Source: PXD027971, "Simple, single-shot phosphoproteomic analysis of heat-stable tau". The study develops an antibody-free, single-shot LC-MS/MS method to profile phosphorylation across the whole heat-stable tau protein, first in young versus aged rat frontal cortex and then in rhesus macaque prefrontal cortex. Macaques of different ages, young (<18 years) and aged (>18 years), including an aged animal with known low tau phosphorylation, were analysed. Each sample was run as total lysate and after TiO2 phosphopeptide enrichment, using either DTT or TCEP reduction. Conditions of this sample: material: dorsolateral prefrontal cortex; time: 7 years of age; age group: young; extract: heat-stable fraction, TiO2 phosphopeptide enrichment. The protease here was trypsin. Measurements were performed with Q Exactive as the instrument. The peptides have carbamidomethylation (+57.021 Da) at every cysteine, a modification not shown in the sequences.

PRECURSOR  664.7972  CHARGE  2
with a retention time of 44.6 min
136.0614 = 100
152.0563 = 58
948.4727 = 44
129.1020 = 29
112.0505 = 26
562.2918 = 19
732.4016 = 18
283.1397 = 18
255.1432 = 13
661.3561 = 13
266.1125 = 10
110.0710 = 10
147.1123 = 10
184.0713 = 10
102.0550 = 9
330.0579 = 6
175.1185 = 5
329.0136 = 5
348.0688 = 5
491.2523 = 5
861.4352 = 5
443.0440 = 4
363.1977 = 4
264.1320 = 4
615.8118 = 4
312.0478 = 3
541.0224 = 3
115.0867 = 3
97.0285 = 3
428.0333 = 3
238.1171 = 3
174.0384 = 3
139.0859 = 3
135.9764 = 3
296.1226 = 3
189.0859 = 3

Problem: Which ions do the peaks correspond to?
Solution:
ion	m/z
y1	175.1185
y3	363.1977
y4	491.2523
y5	562.2918
y6	661.3561
y7	732.4016
y8	861.4352
y9	948.4727
b2-H3PO4	184.0713
b3-H3PO4	283.1397
precursor-H3PO4++	615.8118
Imm-E	102.0550

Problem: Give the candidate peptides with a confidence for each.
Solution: S[+79.9663]NVSEAVAQSTR (prob. 99%)

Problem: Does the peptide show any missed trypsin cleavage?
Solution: None.

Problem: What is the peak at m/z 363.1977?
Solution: The ion y3 accounts for m/z 363.1977: the last 3 residues (STR), charge 1+.